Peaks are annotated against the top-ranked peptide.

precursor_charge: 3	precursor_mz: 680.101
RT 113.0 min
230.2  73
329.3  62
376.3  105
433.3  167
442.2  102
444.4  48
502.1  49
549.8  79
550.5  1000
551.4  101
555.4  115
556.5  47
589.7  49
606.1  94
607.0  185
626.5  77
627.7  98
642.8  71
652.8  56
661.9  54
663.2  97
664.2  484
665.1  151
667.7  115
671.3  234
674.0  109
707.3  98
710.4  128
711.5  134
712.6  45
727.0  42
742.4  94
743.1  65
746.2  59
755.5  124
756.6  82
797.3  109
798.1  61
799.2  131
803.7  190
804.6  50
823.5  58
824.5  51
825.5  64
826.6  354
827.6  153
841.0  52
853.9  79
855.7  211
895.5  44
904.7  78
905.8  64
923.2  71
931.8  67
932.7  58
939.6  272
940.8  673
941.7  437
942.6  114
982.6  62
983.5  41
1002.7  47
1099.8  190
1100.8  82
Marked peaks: y1 +K[+229.1629] at 376.3; y2 +G at 433.3; y5 +PK[+229.1629]D at 1002.7; y6 +P at 1099.8; y6^2+ at 550.5; y7^2+ +L at 607.0; y9^2+ +EA at 707.3; y10^2+ +A at 742.4; y11^2+ +I at 799.2; y12^2+ +I at 855.7; b1 +[+229.1629]-V at 329.3; b2 +I at 442.2; b3 +I at 555.4; b4 +A at 626.5; b5 +E at 755.5; b6 +A at 826.6; b7 +L at 939.6; b10^2+ +PPK[+229.1629] at 746.2; b11^2+ +D at 803.7; b3 iso1 at 556.5; b6 iso1 at 827.6; y6 iso1 at 1100.8
Sequences that fit:
1) [+229.1629]-VIIAEALPPK[+229.1629]DGK[+229.1629] - 99%
Modifications: a TMT 6/10/11-plex tag on the N-terminus, a TMT 6/10/11-plex tag on K10 and a TMT 6/10/11-plex tag on K13
Elemental formula: C86[13C]12H167N18[15N]3O24
Matched intensity: 45%
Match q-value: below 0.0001
From protein: Polyamine-transporting ATPase 13A3 (ATP13A3, Q9H7F0)
Position in protein: 771-783
Species: Homo sapiens
Neutral mass: 2037.281 Da
Residues the ladder does not order: P9-K10

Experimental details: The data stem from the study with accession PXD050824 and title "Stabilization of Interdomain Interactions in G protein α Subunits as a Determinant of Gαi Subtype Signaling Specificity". In terms of species, the sample is from Homo sapiens. Protease: trypsin. How were the spectra acquired? On Orbitrap Fusion, using CID. Fragment tolerance: 0.5 m/z.